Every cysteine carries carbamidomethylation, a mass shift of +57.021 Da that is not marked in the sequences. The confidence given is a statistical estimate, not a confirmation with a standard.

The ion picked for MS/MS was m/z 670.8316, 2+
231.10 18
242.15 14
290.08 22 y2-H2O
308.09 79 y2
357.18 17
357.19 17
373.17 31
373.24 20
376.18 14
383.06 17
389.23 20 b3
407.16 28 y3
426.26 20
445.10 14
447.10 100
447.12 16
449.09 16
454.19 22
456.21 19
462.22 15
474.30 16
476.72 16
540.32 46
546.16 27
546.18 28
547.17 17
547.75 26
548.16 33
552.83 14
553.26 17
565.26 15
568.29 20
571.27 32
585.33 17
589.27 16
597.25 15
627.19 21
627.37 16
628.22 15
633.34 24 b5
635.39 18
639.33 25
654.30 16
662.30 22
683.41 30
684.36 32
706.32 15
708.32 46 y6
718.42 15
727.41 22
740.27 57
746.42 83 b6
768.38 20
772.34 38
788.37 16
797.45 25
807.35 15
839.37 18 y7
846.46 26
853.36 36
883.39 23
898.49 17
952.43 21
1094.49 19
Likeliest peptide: FLQLMLTSVCE
Reliability: confident, 99%
PTMs: only the fixed ones
Error: -2.2 ppm
Share of listed intensity explained: 20%
Protein: Ketoacyl reductase hetN (hetN, A0A0H3C620)
Protein positions: 108-118
Species: Caulobacter vibrioides
Cleavage: one end was not made by the enzyme

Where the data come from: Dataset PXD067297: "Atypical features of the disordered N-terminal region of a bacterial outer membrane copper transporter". Sampled organism(s): Caulobacter vibrioides NA1000. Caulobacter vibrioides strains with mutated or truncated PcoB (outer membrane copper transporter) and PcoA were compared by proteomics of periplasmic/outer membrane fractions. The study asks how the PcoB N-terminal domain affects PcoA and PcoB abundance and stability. Experimental condition: strain: NA1000; medium: PYE. The proteins underwent trypsin digestion. The measurements were made on timsTOF Pro.